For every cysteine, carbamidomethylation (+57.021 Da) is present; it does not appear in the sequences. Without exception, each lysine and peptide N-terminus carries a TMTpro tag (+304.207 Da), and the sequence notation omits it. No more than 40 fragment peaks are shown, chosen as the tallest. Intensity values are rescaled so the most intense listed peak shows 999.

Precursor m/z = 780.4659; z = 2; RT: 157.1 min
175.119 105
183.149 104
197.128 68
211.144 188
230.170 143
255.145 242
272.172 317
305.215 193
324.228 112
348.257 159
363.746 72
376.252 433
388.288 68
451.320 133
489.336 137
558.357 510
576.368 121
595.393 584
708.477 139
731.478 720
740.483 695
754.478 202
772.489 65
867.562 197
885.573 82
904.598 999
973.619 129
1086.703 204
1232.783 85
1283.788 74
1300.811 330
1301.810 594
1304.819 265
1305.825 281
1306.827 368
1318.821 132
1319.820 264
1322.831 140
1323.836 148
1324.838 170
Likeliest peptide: ALS[+79.9663]PVIPLIPR (confidence 99%)
PTMs: phosphorylation on S3
Formula: C64[13C]7H124N15[15N]2O19P
Calculated mass: 1558.9173 Da
Mass error: -0.0 ppm
Explained intensity: 58%
Cleavages seen: 7 of 10
Protein match: Histone-lysine N-methyltransferase 2D (KMT2D, O14686)
Organism: Homo sapiens
Fragment ions:
175.12,y1
183.15,int(IP-28)
197.13,int(PV)
211.14,int(IP)
255.15,y2-17
272.17,y2
305.22,cleaved tag
324.23,int(IPL)
348.26,a1
376.25,b1
489.34,b2
558.36,b3-98
595.39,y5
708.48,y6
731.48,precursor-98^2+
754.48,b5-98
867.56,b6-98
904.60,y8
973.62,y9-98
1086.70,y10-98

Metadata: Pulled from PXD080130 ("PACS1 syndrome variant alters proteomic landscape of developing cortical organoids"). The material is from Homo sapiens. Protease for the digest: trypsin. Spectra from Orbitrap Fusion Lumos, fragmentation method HCD.